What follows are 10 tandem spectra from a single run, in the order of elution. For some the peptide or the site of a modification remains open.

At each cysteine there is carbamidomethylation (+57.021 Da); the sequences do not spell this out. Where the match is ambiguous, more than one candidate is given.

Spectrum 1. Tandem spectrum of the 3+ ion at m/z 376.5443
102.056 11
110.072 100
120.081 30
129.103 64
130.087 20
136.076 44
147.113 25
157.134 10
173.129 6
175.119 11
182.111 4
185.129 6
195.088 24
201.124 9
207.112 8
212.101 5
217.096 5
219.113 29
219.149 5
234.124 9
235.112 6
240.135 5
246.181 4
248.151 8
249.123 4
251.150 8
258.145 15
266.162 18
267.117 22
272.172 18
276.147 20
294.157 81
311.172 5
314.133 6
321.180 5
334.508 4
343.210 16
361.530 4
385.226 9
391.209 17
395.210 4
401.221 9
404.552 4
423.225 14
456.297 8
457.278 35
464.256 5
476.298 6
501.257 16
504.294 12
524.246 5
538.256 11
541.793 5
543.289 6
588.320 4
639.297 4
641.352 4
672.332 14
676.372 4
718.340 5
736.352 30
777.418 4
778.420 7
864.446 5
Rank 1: SLRGEELAPR
P(correct): 0.90
Marked peaks:
102.056 11 imm. E
110.072 100 none
120.081 30 none
129.103 64 none
130.087 20 none
136.076 44 none
147.113 25 none
157.134 10 none
173.129 6 a2
175.119 11 y1
182.111 4 none
185.129 6 none
195.088 24 none
201.124 9 b2
207.112 8 none
212.101 5 none
217.096 5 none
219.113 29 none
219.149 5 none
234.124 9 none
235.112 6 none
240.135 5 none
246.181 4 none
248.151 8 none
249.123 4 none
251.150 8 none
258.145 15 none
266.162 18 none
267.117 22 none
272.172 18 y2
276.147 20 none
294.157 81 none
311.172 5 none
314.133 6 none
321.180 5 none
334.508 4 none
343.210 16 y3
361.530 4 none
385.226 9 none
391.209 17 none
395.210 4 none
401.221 9 none
404.552 4 none
423.225 14 none
456.297 8 y4
457.278 35 none
464.256 5 y8^2+
476.298 6 none
501.257 16 none
504.294 12 none
524.246 5 none
538.256 11 none
541.793 5 none
543.289 6 b5
588.320 4 none
639.297 4 none
641.352 4 none
672.332 14 b6
676.372 4 none
718.340 5 none
736.352 30 none
777.418 4 none
778.420 7 none
864.446 5 none

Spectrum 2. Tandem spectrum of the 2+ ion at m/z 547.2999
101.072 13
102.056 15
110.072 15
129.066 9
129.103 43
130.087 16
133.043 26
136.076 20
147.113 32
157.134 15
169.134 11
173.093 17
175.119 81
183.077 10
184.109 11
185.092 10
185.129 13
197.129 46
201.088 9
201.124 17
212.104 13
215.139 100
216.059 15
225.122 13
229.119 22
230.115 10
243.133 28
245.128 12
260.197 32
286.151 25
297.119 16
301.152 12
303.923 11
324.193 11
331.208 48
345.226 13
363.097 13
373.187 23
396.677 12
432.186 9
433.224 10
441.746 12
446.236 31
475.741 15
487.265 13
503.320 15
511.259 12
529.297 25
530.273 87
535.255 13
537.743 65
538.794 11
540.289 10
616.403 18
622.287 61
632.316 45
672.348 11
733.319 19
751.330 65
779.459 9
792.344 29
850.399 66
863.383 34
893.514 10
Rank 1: EANYIDKIK
P(correct): 0.90
Marked peaks:
101.072 13 none
102.056 15 a1
110.072 15 none
129.066 9 none
129.103 43 y1-H2O
130.087 16 y1-NH3
133.043 26 none
136.076 20 imm. Y
147.113 32 y1
157.134 15 none
169.134 11 none
173.093 17 a2
175.119 81 none
183.077 10 b2-H2O
184.109 11 none
185.092 10 none
185.129 13 none
197.129 46 none
201.088 9 b2
201.124 17 none
212.104 13 none
215.139 100 none
216.059 15 none
225.122 13 none
229.119 22 none
230.115 10 none
243.133 28 none
245.128 12 none
260.197 32 y2
286.151 25 none
297.119 16 b3-H2O
301.152 12 none
303.923 11 none
324.193 11 none
331.208 48 none
345.226 13 none
363.097 13 none
373.187 23 none
396.677 12 none
432.186 9 none
433.224 10 none
441.746 12 none
446.236 31 none
475.741 15 none
487.265 13 none
503.320 15 y4
511.259 12 none
529.297 25 none
530.273 87 none
535.255 13 none
537.743 65 none
538.794 11 none
540.289 10 none
616.403 18 y5
622.287 61 none
632.316 45 none
672.348 11 none
733.319 19 none
751.330 65 none
779.459 9 y6
792.344 29 none
850.399 66 none
863.383 34 none
893.514 10 y7
Looks chimeric with: QTACWDGVR, charge 2, m/z 546.75; its peaks: y1 175.119, b2 230.115, b3 301.152, y3 331.208, y4 446.236, y5 632.316, y6 792.344, y7 863.383

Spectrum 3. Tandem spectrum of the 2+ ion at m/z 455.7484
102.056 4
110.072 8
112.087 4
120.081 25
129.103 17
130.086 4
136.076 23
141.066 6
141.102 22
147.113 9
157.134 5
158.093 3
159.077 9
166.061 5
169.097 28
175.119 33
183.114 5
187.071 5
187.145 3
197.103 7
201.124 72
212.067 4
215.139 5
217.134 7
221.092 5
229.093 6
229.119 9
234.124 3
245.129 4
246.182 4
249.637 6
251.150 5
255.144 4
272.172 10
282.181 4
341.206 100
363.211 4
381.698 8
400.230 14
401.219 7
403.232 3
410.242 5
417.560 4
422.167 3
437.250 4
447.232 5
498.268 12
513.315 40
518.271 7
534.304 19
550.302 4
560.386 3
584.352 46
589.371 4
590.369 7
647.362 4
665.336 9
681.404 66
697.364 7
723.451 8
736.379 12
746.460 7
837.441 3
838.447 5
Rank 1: GRFFLDR
P(correct): 0.75
Close rivals: GRFFIDR (0.15)
The I/L forms fit the peaks equally well.
Marked peaks (first sequence):
102.056 4 none
110.072 8 none
112.087 4 imm. R-NH3
120.081 25 imm. F
129.103 17 none
130.086 4 none
136.076 23 none
141.066 6 none
141.102 22 none
147.113 9 none
157.134 5 none
158.093 3 y1-NH3
159.077 9 none
166.061 5 none
169.097 28 none
175.119 33 y1
183.114 5 none
187.071 5 none
187.145 3 none
197.103 7 b2-NH3
201.124 72 none
212.067 4 none
215.139 5 none
217.134 7 none
221.092 5 none
229.093 6 none
229.119 9 none
234.124 3 none
245.129 4 none
246.182 4 none
249.637 6 none
251.150 5 none
255.144 4 none
272.172 10 none
282.181 4 none
341.206 100 none
363.211 4 none
381.698 8 none
400.230 14 none
401.219 7 none
403.232 3 y3
410.242 5 none
417.560 4 none
422.167 3 none
437.250 4 none
447.232 5 prec-NH3^2+
498.268 12 none
513.315 40 none
518.271 7 none
534.304 19 none
550.302 4 y4
560.386 3 none
584.352 46 none
589.371 4 none
590.369 7 none
647.362 4 none
665.336 9 none
681.404 66 none
697.364 7 y5
723.451 8 none
736.379 12 b6
746.460 7 none
837.441 3 none
838.447 5 none

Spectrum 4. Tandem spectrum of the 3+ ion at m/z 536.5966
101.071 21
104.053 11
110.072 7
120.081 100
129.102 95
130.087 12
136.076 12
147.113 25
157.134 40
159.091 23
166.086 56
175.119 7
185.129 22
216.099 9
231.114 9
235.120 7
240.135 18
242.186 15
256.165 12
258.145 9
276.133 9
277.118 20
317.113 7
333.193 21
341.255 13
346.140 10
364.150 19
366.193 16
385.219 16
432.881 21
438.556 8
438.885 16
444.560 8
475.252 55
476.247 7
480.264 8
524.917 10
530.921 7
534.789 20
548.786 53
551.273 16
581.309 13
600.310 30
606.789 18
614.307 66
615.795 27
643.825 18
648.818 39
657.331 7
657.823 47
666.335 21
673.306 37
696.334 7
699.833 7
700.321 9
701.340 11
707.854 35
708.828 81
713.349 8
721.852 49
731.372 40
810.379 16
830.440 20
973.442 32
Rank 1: RLDSSRPHFMSQF
P(correct): 0.99
Marked peaks:
101.071 21 imm. Q
104.053 11 imm. M
110.072 7 imm. H
120.081 100 imm. F
129.102 95 none
130.087 12 none
136.076 12 none
147.113 25 none
157.134 40 none
159.091 23 none
166.086 56 y1
175.119 7 none
185.129 22 none
216.099 9 none
231.114 9 none
235.120 7 none
240.135 18 none
242.186 15 none
256.165 12 none
258.145 9 none
276.133 9 y2-H2O
277.118 20 y2-NH3
317.113 7 none
333.193 21 none
341.255 13 none
346.140 10 none
364.150 19 y3-NH3
366.193 16 none
385.219 16 b3
432.881 21 none
438.556 8 none
438.885 16 none
444.560 8 none
475.252 55 b8^2+
476.247 7 none
480.264 8 none
524.917 10 none
530.921 7 prec-NH3^3+
534.789 20 none
548.786 53 b9^2+
551.273 16 none
581.309 13 none
600.310 30 none
606.789 18 none
614.307 66 b10^2+
615.795 27 none
643.825 18 none
648.818 39 b11-H2O^2+
657.331 7 none
657.823 47 b11^2+
666.335 21 none
673.306 37 none
696.334 7 none
699.833 7 none
700.321 9 none
701.340 11 none
707.854 35 none
708.828 81 none
713.349 8 none
721.852 49 b12^2+
731.372 40 none
810.379 16 none
830.440 20 none
973.442 32 none

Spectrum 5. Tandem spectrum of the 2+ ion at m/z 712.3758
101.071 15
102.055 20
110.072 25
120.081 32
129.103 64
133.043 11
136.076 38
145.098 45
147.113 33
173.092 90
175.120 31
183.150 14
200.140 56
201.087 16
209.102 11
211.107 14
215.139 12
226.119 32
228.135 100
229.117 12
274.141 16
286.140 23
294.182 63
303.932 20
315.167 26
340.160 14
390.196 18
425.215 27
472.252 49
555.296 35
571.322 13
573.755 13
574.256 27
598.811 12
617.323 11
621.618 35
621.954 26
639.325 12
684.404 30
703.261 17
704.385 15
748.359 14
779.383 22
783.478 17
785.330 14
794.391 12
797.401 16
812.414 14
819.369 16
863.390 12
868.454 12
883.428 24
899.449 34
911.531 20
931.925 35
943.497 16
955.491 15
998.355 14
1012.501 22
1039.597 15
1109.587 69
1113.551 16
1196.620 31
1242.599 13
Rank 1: NLSPLSYSSASAVK
P(correct): 0.90
Marked peaks:
101.071 15 none
102.055 20 none
110.072 25 none
120.081 32 none
129.103 64 y1-H2O
133.043 11 none
136.076 38 imm. Y
145.098 45 none
147.113 33 y1
173.092 90 none
175.120 31 none
183.150 14 none
200.140 56 a2
201.087 16 none
209.102 11 none
211.107 14 b2-NH3
215.139 12 none
226.119 32 none
228.135 100 b2
229.117 12 none
274.141 16 none
286.140 23 none
294.182 63 none
303.932 20 none
315.167 26 b3
340.160 14 none
390.196 18 none
425.215 27 none
472.252 49 none
555.296 35 y11^2+
571.322 13 none
573.755 13 none
574.256 27 none
598.811 12 y12^2+
617.323 11 none
621.618 35 none
621.954 26 none
639.325 12 none
684.404 30 none
703.261 17 none
704.385 15 none
748.359 14 none
779.383 22 none
783.478 17 none
785.330 14 none
794.391 12 none
797.401 16 none
812.414 14 y8
819.369 16 none
863.390 12 none
868.454 12 none
883.428 24 none
899.449 34 y9
911.531 20 none
931.925 35 none
943.497 16 none
955.491 15 none
998.355 14 none
1012.501 22 none
1039.597 15 none
1109.587 69 y11
1113.551 16 none
1196.620 31 y12
1242.599 13 none

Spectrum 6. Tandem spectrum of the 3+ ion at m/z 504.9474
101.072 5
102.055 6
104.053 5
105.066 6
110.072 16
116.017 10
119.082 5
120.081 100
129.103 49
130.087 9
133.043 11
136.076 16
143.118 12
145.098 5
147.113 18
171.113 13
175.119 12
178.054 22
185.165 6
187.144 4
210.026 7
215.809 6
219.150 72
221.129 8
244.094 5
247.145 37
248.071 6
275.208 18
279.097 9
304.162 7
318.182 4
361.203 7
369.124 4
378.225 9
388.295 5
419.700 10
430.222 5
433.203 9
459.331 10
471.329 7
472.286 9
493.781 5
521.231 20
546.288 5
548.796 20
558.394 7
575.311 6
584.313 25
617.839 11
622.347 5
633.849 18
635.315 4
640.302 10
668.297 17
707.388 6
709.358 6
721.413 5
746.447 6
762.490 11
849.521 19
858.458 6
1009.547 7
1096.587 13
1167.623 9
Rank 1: VFVASCSGFVAIKK
P(correct): 0.99
Marked peaks:
101.072 5 none
102.055 6 none
104.053 5 none
105.066 6 none
110.072 16 none
116.017 10 none
119.082 5 none
120.081 100 imm. F
129.103 49 y1-H2O
130.087 9 y1-NH3
133.043 11 imm. C(cam)
136.076 16 none
143.118 12 internal VA-CO
145.098 5 none
147.113 18 y1
171.113 13 internal VA
175.119 12 none
178.054 22 none
185.165 6 none
187.144 4 none
210.026 7 none
215.809 6 none
219.150 72 a2
221.129 8 none
244.094 5 none
247.145 37 b2
248.071 6 internal SC
275.208 18 y2
279.097 9 none
304.162 7 none
318.182 4 internal FVA
361.203 7 none
369.124 4 none
378.225 9 none
388.295 5 y3
419.700 10 none
430.222 5 none
433.203 9 none
459.331 10 y4
471.329 7 none
472.286 9 none
493.781 5 none
521.231 20 none
546.288 5 none
548.796 20 y10^2+
558.394 7 y5
575.311 6 y11-H2O^2+
584.313 25 y11^2+
617.839 11 none
622.347 5 none
633.849 18 y12^2+
635.315 4 none
640.302 10 none
668.297 17 none
707.388 6 y13^2+
709.358 6 none
721.413 5 none
746.447 6 none
762.490 11 y7
849.521 19 y8
858.458 6 none
1009.547 7 y9
1096.587 13 y10
1167.623 9 y11

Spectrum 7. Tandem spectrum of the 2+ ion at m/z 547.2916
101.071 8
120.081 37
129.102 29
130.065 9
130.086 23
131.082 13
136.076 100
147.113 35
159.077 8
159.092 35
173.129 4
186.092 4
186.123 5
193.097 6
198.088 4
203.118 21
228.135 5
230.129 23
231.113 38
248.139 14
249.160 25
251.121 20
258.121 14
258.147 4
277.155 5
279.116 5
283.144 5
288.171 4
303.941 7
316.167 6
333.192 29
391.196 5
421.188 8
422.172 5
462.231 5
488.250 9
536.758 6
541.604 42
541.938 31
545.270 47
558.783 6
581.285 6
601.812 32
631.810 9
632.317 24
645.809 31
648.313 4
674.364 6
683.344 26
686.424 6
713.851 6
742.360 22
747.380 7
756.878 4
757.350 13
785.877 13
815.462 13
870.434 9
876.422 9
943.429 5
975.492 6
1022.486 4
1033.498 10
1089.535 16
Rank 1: FMELNLAQK
P(correct): 0.90
Marked peaks:
101.071 8 imm. Q
120.081 37 imm. F
129.102 29 y1-H2O
130.065 9 none
130.086 23 y1-NH3
131.082 13 none
136.076 100 none
147.113 35 y1
159.077 8 none
159.092 35 none
173.129 4 none
186.092 4 none
186.123 5 none
193.097 6 none
198.088 4 none
203.118 21 none
228.135 5 none
230.129 23 none
231.113 38 none
248.139 14 none
249.160 25 none
251.121 20 a2
258.121 14 none
258.147 4 y2-NH3
277.155 5 none
279.116 5 b2
283.144 5 none
288.171 4 none
303.941 7 none
316.167 6 none
333.192 29 none
391.196 5 none
421.188 8 none
422.172 5 none
462.231 5 none
488.250 9 none
536.758 6 none
541.604 42 none
541.938 31 none
545.270 47 none
558.783 6 none
581.285 6 none
601.812 32 none
631.810 9 none
632.317 24 none
645.809 31 none
648.313 4 none
674.364 6 none
683.344 26 none
686.424 6 y6
713.851 6 none
742.360 22 none
747.380 7 none
756.878 4 none
757.350 13 none
785.877 13 none
815.462 13 y7
870.434 9 none
876.422 9 none
943.429 5 none
975.492 6 none
1022.486 4 none
1033.498 10 none
1089.535 16 none
Looks chimeric with: QFYINVEREEWK, charge 3, m/z 547.61; its peaks: y2 333.192, y3 462.231, y5 747.380, y6 876.422, y7 975.492, y8 1089.535

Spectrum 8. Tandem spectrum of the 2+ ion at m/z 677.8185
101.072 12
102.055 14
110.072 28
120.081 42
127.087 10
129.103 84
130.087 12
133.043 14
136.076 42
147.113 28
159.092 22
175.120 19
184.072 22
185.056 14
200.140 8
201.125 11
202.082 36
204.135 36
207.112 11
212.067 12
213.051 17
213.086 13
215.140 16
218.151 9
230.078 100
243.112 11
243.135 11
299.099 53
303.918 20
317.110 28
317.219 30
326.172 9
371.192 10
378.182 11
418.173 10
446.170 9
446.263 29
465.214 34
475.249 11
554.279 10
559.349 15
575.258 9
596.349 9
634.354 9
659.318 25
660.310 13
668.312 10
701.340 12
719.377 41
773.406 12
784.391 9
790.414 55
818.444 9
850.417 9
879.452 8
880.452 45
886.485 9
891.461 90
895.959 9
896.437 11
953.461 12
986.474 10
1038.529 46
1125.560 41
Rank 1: NDSFTACIELGK
P(correct): 0.99
Marked peaks:
101.072 12 none
102.055 14 imm. E
110.072 28 none
120.081 42 imm. F
127.087 10 none
129.103 84 y1-H2O
130.087 12 y1-NH3
133.043 14 imm. C(cam)
136.076 42 none
147.113 28 y1
159.092 22 none
175.120 19 none
184.072 22 none
185.056 14 none
200.140 8 none
201.125 11 none
202.082 36 a2
204.135 36 y2
207.112 11 none
212.067 12 b2-H2O
213.051 17 b2-NH3
213.086 13 none
215.140 16 internal IE-CO
218.151 9 none
230.078 100 b2
243.112 11 none
243.135 11 internal IE
299.099 53 b3-H2O
303.918 20 none
317.110 28 b3
317.219 30 y3
326.172 9 none
371.192 10 none
378.182 11 none
418.173 10 none
446.170 9 b4-H2O
446.263 29 y4
465.214 34 none
475.249 11 none
554.279 10 y10-H2O^2+
559.349 15 y5
575.258 9 none
596.349 9 none
634.354 9 none
659.318 25 none
660.310 13 none
668.312 10 none
701.340 12 none
719.377 41 y6
773.406 12 none
784.391 9 none
790.414 55 y7
818.444 9 none
850.417 9 none
879.452 8 none
880.452 45 none
886.485 9 none
891.461 90 y8
895.959 9 none
896.437 11 none
953.461 12 none
986.474 10 none
1038.529 46 y9
1125.560 41 y10

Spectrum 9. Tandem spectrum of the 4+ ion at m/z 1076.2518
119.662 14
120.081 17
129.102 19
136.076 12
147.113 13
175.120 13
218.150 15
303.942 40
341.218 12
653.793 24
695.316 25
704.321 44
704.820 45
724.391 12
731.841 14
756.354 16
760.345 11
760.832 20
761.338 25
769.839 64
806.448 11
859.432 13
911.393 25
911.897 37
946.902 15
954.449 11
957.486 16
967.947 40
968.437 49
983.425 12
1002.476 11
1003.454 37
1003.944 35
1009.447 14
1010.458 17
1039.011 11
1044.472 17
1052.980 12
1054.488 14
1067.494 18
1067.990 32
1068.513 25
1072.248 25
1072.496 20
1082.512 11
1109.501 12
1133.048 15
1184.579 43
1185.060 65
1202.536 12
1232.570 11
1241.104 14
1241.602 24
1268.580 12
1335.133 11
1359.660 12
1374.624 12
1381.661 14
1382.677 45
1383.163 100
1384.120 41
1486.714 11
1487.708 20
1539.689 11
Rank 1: KAHCLSEVEHDTMPADLPAIAADFVEDQEVCKNYAEAK
P(correct): 0.90
Marked peaks:
119.662 14 none
120.081 17 imm. F
129.102 19 y1-H2O
136.076 12 imm. Y
147.113 13 y1
175.120 13 none
218.150 15 y2
303.942 40 none
341.218 12 none
653.793 24 b11^2+
695.316 25 b12-H2O^2+
704.321 44 b12^2+
704.820 45 b12^2+ 13C
724.391 12 none
731.841 14 none
756.354 16 none
760.345 11 none
760.832 20 b13-H2O^2+
761.338 25 b13-NH3^2+
769.839 64 b13^2+
806.448 11 none
859.432 13 none
911.393 25 b16^2+
911.897 37 b16^2+ 13C
946.902 15 none
954.449 11 none
957.486 16 none
967.947 40 b17^2+
968.437 49 none
983.425 12 none
1002.476 11 none
1003.454 37 none
1003.944 35 none
1009.447 14 none
1010.458 17 none
1039.011 11 none
1044.472 17 none
1052.980 12 none
1054.488 14 b9
1067.494 18 none
1067.990 32 none
1068.513 25 none
1072.248 25 none
1072.496 20 none
1082.512 11 y9
1109.501 12 none
1133.048 15 none
1184.579 43 y21^2+
1185.060 65 none
1202.536 12 y32^3+
1232.570 11 y22-NH3^2+
1241.104 14 y22^2+
1241.602 24 y22^2+ 13C
1268.580 12 none
1335.133 11 none
1359.660 12 none
1374.624 12 none
1381.661 14 none
1382.677 45 y25^2+
1383.163 100 none
1384.120 41 none
1486.714 11 none
1487.708 20 none
1539.689 11 none

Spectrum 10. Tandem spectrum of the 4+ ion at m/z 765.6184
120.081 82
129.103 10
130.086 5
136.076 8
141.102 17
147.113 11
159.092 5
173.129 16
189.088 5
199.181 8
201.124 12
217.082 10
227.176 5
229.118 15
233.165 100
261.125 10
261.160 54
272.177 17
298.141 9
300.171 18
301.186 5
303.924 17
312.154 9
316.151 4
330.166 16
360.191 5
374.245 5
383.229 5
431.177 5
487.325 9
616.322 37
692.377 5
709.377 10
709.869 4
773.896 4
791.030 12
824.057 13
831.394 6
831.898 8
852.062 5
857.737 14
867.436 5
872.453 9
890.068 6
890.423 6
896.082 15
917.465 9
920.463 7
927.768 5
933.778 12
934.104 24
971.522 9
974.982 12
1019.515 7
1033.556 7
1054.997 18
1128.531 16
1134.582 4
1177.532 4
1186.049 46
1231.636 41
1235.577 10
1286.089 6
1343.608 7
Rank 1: FLLDTVDFCDTWERLEECKDAGLVK
P(correct): 0.99
Marked peaks:
120.081 82 imm. F
129.103 10 y1-H2O
130.086 5 y1-NH3
136.076 8 none
141.102 17 none
147.113 11 y1
159.092 5 imm. W
173.129 16 internal TV-CO
189.088 5 internal DT-CO
199.181 8 internal LL-CO
201.124 12 internal TV
217.082 10 internal DT
227.176 5 internal LL
229.118 15 internal LD
233.165 100 a2
261.125 10 none
261.160 54 b2
272.177 17 none
298.141 9 internal DTV-H2O
300.171 18 none
301.186 5 none
303.924 17 none
312.154 9 internal LDT-H2O
316.151 4 internal DTV
330.166 16 internal LDT
360.191 5 none
374.245 5 b3
383.229 5 none
431.177 5 internal DTVD
487.325 9 y5
616.322 37 none
692.377 5 none
709.377 10 y12^2+
709.869 4 none
773.896 4 y13^2+
791.030 12 y19^3+
824.057 13 y20^3+
831.394 6 none
831.898 8 none
852.062 5 none
857.737 14 y21^3+
867.436 5 none
872.453 9 y8-H2O
890.068 6 none
890.423 6 none
896.082 15 y22^3+
917.465 9 y15^2+
920.463 7 none
927.768 5 none
933.778 12 y23^3+
934.104 24 y23^3+ 13C
971.522 9 none
974.982 12 y16^2+
1019.515 7 y9
1033.556 7 none
1054.997 18 y17^2+
1128.531 16 y18^2+
1134.582 4 none
1177.532 4 y19-NH3^2+
1186.049 46 y19^2+
1231.636 41 none
1235.577 10 y20^2+
1286.089 6 y21^2+
1343.608 7 y22^2+

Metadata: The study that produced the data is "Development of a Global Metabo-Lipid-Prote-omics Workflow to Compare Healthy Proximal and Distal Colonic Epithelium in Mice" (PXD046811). Organism(s): Mus musculus. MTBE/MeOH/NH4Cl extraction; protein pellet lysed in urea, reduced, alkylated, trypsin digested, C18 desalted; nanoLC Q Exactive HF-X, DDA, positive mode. Experimental condition: genotype: wild type; health: healthy. Digestion enzyme: trypsin. Measured on Q Exactive HF-X (HCD).